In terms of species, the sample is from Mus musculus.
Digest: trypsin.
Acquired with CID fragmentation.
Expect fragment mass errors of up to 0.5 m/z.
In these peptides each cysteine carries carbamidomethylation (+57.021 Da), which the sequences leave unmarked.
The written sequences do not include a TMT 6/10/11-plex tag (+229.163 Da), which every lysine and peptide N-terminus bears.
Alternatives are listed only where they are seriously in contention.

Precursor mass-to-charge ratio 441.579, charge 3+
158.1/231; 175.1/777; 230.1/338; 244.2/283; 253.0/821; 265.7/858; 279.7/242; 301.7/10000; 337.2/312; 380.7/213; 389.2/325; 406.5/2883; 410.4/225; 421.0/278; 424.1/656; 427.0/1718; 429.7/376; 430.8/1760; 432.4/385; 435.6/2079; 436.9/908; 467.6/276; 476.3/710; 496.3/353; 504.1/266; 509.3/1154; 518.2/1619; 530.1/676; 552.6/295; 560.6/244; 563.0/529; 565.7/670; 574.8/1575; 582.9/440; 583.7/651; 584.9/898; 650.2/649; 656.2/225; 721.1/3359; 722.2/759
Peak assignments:
175.1  y(1)
301.7  b(3)²⁺
380.7  b(5)²⁺
389.2  y(3)
424.1  b(6)²⁺
435.6  prec-H2O³⁺
467.6  b(7)²⁺
476.3  y(4)
509.3  b(8)-H2O²⁺
518.2  b(8)²⁺
563.0  y(5)
574.8  b(9)²⁺
650.2  y(6)
656.2  b(4)-NH3
721.1  y(7)
722.2  y(7) 13C
Suggested sequence: RTDASSSTLR, probability 99%
Mods: only the fixed ones; Formula: C50[13C]4H96N17[15N]O20; Theoretical neutral mass: 1321.7153 Da; Intensity explained: 61%; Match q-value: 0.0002; Precursor neutral mass: 1321.715 Da; Order not fixed by the main ion series: R1-D3